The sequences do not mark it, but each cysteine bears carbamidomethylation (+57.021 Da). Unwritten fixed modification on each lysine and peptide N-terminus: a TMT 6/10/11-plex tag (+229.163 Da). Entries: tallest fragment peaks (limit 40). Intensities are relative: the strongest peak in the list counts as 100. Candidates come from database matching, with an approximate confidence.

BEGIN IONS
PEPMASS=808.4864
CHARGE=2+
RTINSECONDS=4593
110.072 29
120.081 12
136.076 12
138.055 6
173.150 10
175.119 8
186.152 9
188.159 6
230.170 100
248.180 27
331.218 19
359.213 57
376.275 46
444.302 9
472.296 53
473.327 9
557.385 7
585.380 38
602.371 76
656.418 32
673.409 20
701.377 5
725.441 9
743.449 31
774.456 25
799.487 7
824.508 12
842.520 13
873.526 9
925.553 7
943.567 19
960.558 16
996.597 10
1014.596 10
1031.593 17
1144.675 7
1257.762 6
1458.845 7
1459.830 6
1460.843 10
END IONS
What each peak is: y1+ = 376.275 | y3+ = 602.371 | y4+ = 673.409 | y5+ = 774.456 | y6+ = 873.526 | y7+ = 960.558 | y8+ = 1031.593 | y9+ = 1144.675 | y10+ = 1257.762 | b1+ = 359.213 | b2+ = 472.296 | b3+ = 585.380 | b4+ = 656.418 | b5+ = 743.449 | b6+ = 842.520 | b7+ = 943.567 | b8+ = 1014.596 | b5-H2O+ = 725.441 | b6-H2O+ = 824.508 | b7-H2O+ = 925.553 | b8-H2O+ = 996.597 | a1+ = 331.218 | a2+ = 444.302 | a3+ = 557.385 | parent-H2O++ = 799.487 | intact tag = 230.170
Likeliest peptide: ELLASVTAPEK [99%]
Chemical formula: C67[13C]8H128N14[15N]2O22
Calculated monoisotopic mass: 1614.9598 Da
Error: -1.0 ppm
Cleavages seen: 9 of 10
From protein: Serpin family F member 1 (SERPINF1, A0A8C0PWC9)
Position in protein: 124-134
Measured neutral mass: 1614.958 Da
Order not fixed by the main ion series: P9-E10

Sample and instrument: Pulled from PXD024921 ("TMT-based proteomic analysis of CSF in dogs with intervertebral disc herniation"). Species sampled: Canis lupus familiaris. Enzyme used for proteolysis: trypsin. Source instrument: Q Exactive Plus.